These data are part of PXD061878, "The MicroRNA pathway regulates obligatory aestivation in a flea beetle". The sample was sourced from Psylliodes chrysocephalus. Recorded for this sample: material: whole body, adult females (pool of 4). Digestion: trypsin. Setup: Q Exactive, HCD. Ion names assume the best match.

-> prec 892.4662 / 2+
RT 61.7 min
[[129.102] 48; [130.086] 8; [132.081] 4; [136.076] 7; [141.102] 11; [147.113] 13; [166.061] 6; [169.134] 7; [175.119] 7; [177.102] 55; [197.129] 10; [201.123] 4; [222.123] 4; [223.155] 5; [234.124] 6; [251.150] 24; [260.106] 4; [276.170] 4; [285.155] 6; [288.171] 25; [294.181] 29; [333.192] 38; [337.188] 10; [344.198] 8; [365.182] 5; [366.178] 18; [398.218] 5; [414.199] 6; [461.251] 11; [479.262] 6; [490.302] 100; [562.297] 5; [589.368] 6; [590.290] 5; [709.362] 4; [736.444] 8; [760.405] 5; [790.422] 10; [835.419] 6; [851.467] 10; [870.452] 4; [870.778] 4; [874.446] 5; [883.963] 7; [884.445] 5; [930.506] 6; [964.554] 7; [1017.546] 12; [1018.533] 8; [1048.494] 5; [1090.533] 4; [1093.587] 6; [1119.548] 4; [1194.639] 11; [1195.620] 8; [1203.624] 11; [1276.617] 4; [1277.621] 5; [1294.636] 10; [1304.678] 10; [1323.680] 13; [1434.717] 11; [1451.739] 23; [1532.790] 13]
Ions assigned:
* 490.302 = y4
* 177.102 = a1
* 129.102 = y1-H2O
* 333.192 = b2
* 294.181 = y2
* 1451.739 = y12
* 147.113 = y1
* 1323.680 = y11
* 1194.639 = y10
* 1434.717 = y12-NH3
* 461.251 = b3
* 851.467 = y7
* 197.129 = VP internal
* 790.422 = y13^2
* 1294.636 = b10
* 344.198 = FVP internal
* 130.086 = y1-NH3
* 736.444 = y6
* 964.554 = y8
* 169.134 = VP-CO internal
* 1093.587 = y9
* 589.368 = y5
* 1048.494 = b8
* 562.297 = a4
* 1277.621 = b10-H2O 13C
* 590.290 = b4
* 276.170 = y2-H2O
* 1276.617 = b10-H2O
Hits:
1. (cam)-FKQETEIDFVPVFK: 85%
Modified residues: carbamidomethylation on the N-terminus | Calculated mass: 1782.9192 Da | Share of listed intensity explained: 62% | Protein's organism: Psylliodes chrysocephalus | Neutral mass: 1782.918 Da